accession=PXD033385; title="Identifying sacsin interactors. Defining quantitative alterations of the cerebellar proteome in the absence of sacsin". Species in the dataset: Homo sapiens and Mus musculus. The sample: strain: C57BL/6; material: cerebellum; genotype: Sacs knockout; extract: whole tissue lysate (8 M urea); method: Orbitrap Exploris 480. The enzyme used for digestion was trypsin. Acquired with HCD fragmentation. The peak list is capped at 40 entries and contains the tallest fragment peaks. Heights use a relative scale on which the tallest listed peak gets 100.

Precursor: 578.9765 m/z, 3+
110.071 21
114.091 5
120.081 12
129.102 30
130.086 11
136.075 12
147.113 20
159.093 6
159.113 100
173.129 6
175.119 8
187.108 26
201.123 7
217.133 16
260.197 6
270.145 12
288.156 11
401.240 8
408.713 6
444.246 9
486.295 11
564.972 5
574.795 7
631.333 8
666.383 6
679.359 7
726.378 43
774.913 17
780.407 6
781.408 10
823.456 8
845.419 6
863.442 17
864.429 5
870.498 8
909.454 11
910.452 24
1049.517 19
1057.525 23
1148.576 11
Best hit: SVSSLIVWHPANPAEK, secure, 99%
Elemental formula: C79H123N21O23
Calculated mass: 1733.9101 Da
Backbone bonds with an ion: 8 of 15
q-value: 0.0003
Observed mass: 1733.908 Da
Marked peaks: imm H (110.071); y1-18 (129.102); y1-17 (130.086); y1 (147.113); imm W (159.093); a2 (159.113); internal SL-28 (173.129); b2 (187.108); internal SL (201.123); internal SSL-18 (270.145); internal SSL (288.156); internal SSLI (401.240); y4 (444.246); y10^2 (574.795); y11^2 (631.333); y7 (726.378); y14^2 (774.913); y8-18 (845.419); y8 (863.442); y9 (1049.517); y10 (1148.576)